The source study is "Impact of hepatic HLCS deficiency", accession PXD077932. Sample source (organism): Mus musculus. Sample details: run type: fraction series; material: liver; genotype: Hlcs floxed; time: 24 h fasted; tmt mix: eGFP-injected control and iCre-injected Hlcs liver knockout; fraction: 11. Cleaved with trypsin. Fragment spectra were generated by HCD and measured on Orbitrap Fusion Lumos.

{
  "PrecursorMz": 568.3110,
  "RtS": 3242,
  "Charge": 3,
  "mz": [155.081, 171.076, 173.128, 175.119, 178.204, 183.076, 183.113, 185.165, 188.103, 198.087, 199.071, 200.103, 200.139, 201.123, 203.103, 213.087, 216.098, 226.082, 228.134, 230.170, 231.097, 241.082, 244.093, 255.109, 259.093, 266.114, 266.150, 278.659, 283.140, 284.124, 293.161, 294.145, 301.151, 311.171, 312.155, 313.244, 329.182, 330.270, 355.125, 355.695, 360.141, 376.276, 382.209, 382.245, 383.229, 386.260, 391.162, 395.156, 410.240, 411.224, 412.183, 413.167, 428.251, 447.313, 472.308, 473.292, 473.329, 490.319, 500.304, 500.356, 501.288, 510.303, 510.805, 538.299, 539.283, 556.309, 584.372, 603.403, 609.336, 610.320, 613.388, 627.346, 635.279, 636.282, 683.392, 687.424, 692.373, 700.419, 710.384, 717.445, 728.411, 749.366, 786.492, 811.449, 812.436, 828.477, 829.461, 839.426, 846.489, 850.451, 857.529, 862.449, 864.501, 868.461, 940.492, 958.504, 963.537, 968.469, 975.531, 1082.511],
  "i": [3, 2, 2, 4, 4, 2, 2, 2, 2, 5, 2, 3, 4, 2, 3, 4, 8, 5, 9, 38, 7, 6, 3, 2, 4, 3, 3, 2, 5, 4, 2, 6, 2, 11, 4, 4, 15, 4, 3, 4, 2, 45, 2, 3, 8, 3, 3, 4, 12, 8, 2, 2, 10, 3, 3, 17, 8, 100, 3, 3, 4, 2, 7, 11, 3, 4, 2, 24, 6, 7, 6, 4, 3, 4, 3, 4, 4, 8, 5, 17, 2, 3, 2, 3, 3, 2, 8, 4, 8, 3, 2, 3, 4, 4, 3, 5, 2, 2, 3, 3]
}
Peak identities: {"376.28": "y1+ +K(tmt)", "490.32": "y2+ +N", "603.40": "y3+ +L", "717.45": "y4+ +N", "846.49": "y5+ +E", "975.53": "y6+ +E", "216.10": "b2+ +QS", "329.18": "b3+ +L", "428.25": "b4+ +V", "556.31": "b5+ +Q", "627.35": "b6+ +A", "472.31": "y2-H2O+", "473.29": "y2-NH3+", "700.42": "y4-NH3+", "828.48": "y5-H2O+", "829.46": "y5-NH3+", "958.50": "y6-NH3+", "198.09": "b2-H2O+", "199.07": "b2-NH3+", "311.17": "b3-H2O+", "312.16": "b3-NH3+", "410.24": "b4-H2O+", "411.22": "b4-NH3+", "538.30": "b5-H2O+", "539.28": "b5-NH3+", "609.34": "b6-H2O+", "610.32": "b6-NH3+", "710.38": "b7-H2O+", "839.43": "b8-H2O+", "968.47": "b9-H2O+", "1082.51": "b10-H2O+", "188.10": "a2+", "173.13": "int(SL-CO)", "183.11": "int(SL-H2O)", "200.10": "int(QA)", "200.14": "int(VQ-CO)", "201.12": "int(SL)", "203.10": "int(TE-CO)", "213.09": "int(TE-H2O)", "226.08": "int(EN-H2O)", "228.13": "int(VQ)", "231.10": "int(TE)", "241.08": "int(EE-H2O)", "244.09": "int(EN)", "259.09": "int(EE)", "283.14": "int(QAT-H2O)", "301.15": "int(QAT)", "360.14": "int(TEE)", "230.17": "intact tag"}
ID: QSLVQATEENLNK(tmt)
Confidence: very strong
Chemical formula: C69[13C]4H124N19[15N]O26
Mass error: +0.7 ppm
Share of listed intensity explained: 73%
Bond coverage: 11 of 12
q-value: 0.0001
Protein's organism: Mus musculus
Precursor neutral mass: 1701.911 Da
Residues the ladder does not order: Q1-S2